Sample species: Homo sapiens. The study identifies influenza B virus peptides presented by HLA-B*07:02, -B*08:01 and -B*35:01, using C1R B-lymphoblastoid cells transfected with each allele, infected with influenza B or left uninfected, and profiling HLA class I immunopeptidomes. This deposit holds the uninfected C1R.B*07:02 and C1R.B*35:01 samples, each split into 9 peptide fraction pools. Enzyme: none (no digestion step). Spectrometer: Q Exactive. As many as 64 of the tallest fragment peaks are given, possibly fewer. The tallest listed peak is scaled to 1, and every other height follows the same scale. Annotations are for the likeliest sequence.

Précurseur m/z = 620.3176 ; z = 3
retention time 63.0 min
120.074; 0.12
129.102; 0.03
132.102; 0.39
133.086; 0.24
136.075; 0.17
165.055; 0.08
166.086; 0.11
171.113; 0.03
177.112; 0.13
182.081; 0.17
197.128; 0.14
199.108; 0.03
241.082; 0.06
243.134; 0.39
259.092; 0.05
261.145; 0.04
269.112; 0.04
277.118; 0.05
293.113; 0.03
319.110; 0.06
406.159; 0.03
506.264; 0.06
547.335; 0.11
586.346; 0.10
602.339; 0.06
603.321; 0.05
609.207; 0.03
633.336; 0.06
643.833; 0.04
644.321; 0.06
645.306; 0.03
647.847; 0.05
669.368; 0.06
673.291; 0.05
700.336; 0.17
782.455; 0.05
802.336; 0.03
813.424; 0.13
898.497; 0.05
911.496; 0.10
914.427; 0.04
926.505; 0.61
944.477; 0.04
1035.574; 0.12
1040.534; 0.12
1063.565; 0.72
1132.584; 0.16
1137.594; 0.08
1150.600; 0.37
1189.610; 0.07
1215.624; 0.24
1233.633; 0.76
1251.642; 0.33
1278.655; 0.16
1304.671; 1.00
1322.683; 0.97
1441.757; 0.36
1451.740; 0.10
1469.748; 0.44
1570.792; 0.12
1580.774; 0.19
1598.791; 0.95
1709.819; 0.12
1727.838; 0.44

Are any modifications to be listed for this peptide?
No modification to report.

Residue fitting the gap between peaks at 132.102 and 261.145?
A gap of 129.043 fits glutamate (E), residue mass 129.043.

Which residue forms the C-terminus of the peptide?
Leucine or isoleucine, L/I.

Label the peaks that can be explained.
132.10 y1, 241.08 int(EE-18), 243.13 y2-18, 259.09 int(EE), 261.15 y2, 277.12 int(FE), 406.16 int(FEE), 700.34 b6, 813.42 b7, 926.51 b8, 1035.57 a9, 1063.57 b9, 1132.58 b10-18, 1150.60 b10, 1233.63 b11-18, 1251.64 b11, 1304.67 b12-18, 1322.68 b12, 1441.76 a13, 1451.74 b13-18, 1469.75 b13, 1570.79 a14, 1580.77 b14-18, 1598.79 b14, 1709.82 b15-18, 1727.84 b15

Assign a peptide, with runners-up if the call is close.
SNNRLDLLHSTAFEEL
Probability: 99%

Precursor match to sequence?
A theoretical m/z of 620.3146 puts the error at +4.8 ppm.